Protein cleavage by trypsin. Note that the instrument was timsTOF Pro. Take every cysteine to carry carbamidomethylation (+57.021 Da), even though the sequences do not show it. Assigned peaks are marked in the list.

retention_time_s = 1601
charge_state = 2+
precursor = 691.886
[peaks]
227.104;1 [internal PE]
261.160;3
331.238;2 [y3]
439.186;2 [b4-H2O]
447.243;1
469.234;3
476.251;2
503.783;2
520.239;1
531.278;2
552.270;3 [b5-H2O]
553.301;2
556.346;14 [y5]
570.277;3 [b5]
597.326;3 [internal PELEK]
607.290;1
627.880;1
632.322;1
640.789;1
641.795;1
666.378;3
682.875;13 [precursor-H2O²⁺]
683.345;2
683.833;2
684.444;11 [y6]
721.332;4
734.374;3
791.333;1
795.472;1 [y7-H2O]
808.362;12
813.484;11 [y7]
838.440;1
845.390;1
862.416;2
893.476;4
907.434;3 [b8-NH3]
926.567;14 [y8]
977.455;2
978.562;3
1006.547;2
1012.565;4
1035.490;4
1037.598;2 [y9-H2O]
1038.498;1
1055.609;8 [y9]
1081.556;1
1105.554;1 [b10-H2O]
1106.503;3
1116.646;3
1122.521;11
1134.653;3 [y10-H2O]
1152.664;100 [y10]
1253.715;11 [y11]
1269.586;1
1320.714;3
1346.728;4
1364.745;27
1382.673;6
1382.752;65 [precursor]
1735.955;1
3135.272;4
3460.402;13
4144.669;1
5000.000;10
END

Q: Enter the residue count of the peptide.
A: 12 residues.

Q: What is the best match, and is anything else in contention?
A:
  ETPELEKPQAIK: firm, 99%

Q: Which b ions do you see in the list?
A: b5.

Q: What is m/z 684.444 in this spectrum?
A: The ion observed at m/z 684.444 is y6. It represents the last 6 residues (KPQAIK), charge 1+.